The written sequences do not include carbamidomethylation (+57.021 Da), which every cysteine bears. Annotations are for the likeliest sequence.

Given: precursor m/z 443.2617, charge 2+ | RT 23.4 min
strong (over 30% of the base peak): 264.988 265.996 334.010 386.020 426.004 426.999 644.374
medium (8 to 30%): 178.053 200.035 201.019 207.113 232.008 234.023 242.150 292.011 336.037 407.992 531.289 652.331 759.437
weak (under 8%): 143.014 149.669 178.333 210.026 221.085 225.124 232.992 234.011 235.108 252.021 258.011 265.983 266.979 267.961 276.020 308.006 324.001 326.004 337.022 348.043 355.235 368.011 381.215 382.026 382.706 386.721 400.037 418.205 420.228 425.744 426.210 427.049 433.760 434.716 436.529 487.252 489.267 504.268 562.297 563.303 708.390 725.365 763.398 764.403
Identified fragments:
y3	418.205
y4	531.289
y5	644.374
b2	242.150
b3	355.235
b2-NH3	225.124
Peptide: QILLENR
Certainty: 80%
Alternative assignments: none close
Observed mass: 884.509 Da

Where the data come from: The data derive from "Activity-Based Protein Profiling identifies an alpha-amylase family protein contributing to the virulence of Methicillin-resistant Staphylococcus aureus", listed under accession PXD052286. The sample material stems from Staphylococcus aureus. The sample: strain: USA300 JE2; material: cells; medium: tryptic soy agar with 100 mM MgCl2; time: 24 h growth; extract: streptavidin enrichment of probe-labelled proteins. Proteins were proteolysed with trypsin. Acquisition: CID on LTQ Orbitrap.